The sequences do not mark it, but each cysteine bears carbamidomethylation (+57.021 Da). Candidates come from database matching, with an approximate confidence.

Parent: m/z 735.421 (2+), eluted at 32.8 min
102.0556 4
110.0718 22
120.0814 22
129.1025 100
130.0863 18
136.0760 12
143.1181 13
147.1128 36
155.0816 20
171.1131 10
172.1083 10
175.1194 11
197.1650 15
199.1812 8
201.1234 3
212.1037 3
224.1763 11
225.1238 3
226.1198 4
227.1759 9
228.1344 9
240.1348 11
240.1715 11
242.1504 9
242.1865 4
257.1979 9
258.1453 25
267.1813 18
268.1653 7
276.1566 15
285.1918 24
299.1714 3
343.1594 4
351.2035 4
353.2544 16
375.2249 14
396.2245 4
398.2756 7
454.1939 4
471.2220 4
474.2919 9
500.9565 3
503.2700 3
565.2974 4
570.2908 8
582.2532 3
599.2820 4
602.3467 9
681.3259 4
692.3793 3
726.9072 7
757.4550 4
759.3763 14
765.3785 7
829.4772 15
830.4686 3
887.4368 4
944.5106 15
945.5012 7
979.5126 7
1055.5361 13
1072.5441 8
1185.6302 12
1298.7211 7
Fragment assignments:
147.11 → y1 +K
276.16 → y2 +E
375.22 → y3 +V
474.29 → y4 +V
602.35 → y5 +Q
829.48 → y8 +GGL
944.51 → y9 +D
1072.54 → y10 +Q
1185.63 → y11 +L
1298.72 → y12 +I
172.11 → b1 +(+43.01)-K
285.19 → b2 +I
398.28 → b3 +L
129.10 → y1-H2O
130.09 → y1-NH3
258.15 → y2-H2O
1055.54 → y10-NH3
267.18 → b2-H2O
268.17 → b2-NH3
979.51 → b9-NH3
257.20 → a2
726.91 → parent-NH3²⁺
228.13 → internal GGL
299.17 → internal GLQ
343.16 → internal DGGL
102.06 → immonium E
Call: (+43.01)-KILQDGGLQVVEK
Probability: 0.99
Alternatives: none found
Modifications: carbamylation on the N-terminus
Calculated mass: 1468.8249 Da
Cleavages seen: 10 of 12
Order not fixed by the main ion series: G6-L8

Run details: Organism: Homo sapiens. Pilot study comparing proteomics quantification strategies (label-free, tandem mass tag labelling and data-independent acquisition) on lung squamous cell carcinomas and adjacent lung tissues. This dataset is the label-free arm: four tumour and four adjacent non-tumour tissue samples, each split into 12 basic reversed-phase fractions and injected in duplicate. Sample conditions: material: lung tissue; clinical group: adjacent non-tumor lung; method: label-free LC-MS/MS, Q Exactive, basic reversed-phase fractionation; fraction: bRPLC fraction 01. Proteolysis: trypsin. Fragmentation technique: HCD.